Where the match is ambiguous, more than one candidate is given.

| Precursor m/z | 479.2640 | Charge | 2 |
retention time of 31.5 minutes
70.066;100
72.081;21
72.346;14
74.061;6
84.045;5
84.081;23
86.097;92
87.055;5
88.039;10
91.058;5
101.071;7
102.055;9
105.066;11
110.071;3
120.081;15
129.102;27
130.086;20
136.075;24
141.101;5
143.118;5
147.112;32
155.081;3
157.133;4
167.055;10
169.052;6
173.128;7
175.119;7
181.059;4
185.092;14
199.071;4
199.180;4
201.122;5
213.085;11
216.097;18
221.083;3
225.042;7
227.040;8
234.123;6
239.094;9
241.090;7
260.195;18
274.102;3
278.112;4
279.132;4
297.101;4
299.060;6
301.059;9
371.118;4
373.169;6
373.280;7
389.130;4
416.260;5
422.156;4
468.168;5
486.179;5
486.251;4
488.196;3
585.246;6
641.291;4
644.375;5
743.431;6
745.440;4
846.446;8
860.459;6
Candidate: PDTGDVILK
Estimated confidence: almost certain
Modifications: none
Molecular formula: C42H72N10O15
Calculated mass: 956.5179 Da
Precursor error: -4.6 ppm
Backbone bonds with an ion: 6 of 8
Specificity: one end was not made by the enzyme
Labelled peaks:
70.066;100 [immonium P]
72.081;21 [immonium V]
72.346;14 [unassigned]
74.061;6 [immonium T]
84.045;5 [unassigned]
84.081;23 [immonium K-NH3]
86.097;92 [immonium L/I]
87.055;5 [unassigned]
88.039;10 [immonium D]
91.058;5 [unassigned]
101.071;7 [unassigned]
102.055;9 [unassigned]
105.066;11 [unassigned]
110.071;3 [unassigned]
120.081;15 [unassigned]
129.102;27 [y_1-H2O]
130.086;20 [y_1-NH3]
136.075;24 [unassigned]
141.101;5 [unassigned]
143.118;5 [unassigned]
147.112;32 [y_1]
155.081;3 [unassigned]
157.133;4 [unassigned]
167.055;10 [unassigned]
169.052;6 [unassigned]
173.128;7 [unassigned]
175.119;7 [unassigned]
181.059;4 [unassigned]
185.092;14 [a_2]
199.071;4 [unassigned]
199.180;4 [unassigned]
201.122;5 [unassigned]
213.085;11 [b_2]
216.097;18 [unassigned]
221.083;3 [unassigned]
225.042;7 [unassigned]
227.040;8 [unassigned]
234.123;6 [unassigned]
239.094;9 [unassigned]
241.090;7 [unassigned]
260.195;18 [y_2]
274.102;3 [int. DTG]
278.112;4 [unassigned]
279.132;4 [unassigned]
297.101;4 [unassigned]
299.060;6 [unassigned]
301.059;9 [unassigned]
371.118;4 [unassigned]
373.169;6 [int. TGDV]
373.280;7 [y_3]
389.130;4 [int. DTGD]
416.260;5 [unassigned]
422.156;4 [unassigned]
468.168;5 [b_5-H2O]
486.179;5 [b_5]
486.251;4 [unassigned]
488.196;3 [unassigned]
585.246;6 [b_6]
641.291;4 [unassigned]
644.375;5 [unassigned]
743.431;6 [unassigned]
745.440;4 [y_7]
846.446;8 [unassigned]
860.459;6 [y_8]

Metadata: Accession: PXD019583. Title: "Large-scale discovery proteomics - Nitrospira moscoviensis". Organism: Nitrospira moscoviensis. Conditions of this sample: run type: fraction series; strain: M-1; genome: NZ_CP011801.1; material: cells; medium: NOB mineral salts medium with nitrite; setting: membrane bioreactor, steady state; extract: soluble protein fraction, high pH reversed-phase fractionated; fraction: high pH fraction 2. Digestion was done with trypsin. Spectra were acquired on Q Exactive.